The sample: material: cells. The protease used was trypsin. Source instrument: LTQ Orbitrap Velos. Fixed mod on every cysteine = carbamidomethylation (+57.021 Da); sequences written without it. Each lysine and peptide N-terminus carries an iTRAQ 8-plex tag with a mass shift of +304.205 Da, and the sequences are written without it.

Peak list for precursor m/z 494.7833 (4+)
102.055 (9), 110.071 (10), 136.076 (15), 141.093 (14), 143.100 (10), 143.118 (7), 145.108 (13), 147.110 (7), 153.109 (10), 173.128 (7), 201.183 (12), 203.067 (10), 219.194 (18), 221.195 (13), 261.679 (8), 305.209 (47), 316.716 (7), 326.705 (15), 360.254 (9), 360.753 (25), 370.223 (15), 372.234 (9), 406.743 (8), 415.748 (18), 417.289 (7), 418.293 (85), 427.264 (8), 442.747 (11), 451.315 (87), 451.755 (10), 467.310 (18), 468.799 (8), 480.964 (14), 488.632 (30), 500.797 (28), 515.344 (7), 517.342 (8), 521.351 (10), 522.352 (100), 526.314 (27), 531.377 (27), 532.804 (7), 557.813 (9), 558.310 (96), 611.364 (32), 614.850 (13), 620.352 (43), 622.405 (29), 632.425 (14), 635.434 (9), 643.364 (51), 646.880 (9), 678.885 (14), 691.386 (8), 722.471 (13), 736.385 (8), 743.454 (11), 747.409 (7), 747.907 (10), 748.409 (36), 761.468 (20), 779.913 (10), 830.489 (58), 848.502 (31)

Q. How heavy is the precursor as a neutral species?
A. Take the m/z, subtract 1.00728, multiply what remains by 4, and you get 1975.104 Da.

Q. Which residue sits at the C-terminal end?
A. The residue is arginine (R).

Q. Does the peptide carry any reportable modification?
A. Yes, report oxidation on M10.

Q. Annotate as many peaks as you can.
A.
m/z 427.26: y4++
m/z 500.80: y5++ +F
m/z 558.31: y6++ +D
m/z 614.85: y7++ +I
m/z 643.36: y8++ +G
m/z 678.89: y9++ +A
m/z 736.39: y10++ +D
m/z 779.91: y11++ +S
m/z 418.29: b1+ +I
m/z 620.35: b3+ +SD
m/z 691.39: b4+ +A
m/z 748.41: b5+ +G
m/z 468.80: y5-CH4SO++
m/z 526.31: y6-CH4SO++
m/z 611.36: y8-CH4SO++
m/z 646.88: y9-CH4SO++
m/z 747.91: y11-CH4SO++
m/z 305.21: intact tag

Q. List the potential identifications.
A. ISDAGIDFVM(ox)KR
Posterior probability: 99%

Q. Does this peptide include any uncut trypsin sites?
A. 1, located after K11.

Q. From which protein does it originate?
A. Uncharacterized protein (PTTT1_LOCUS7820, A0A8J9SZT2), residues 12 to 23.

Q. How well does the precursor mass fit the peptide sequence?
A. Compared with the calculated m/z (494.7828), the error amounts to +1.0 ppm.

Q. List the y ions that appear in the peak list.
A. y4, y5, y6, y7, y8, y9, y10 and y11.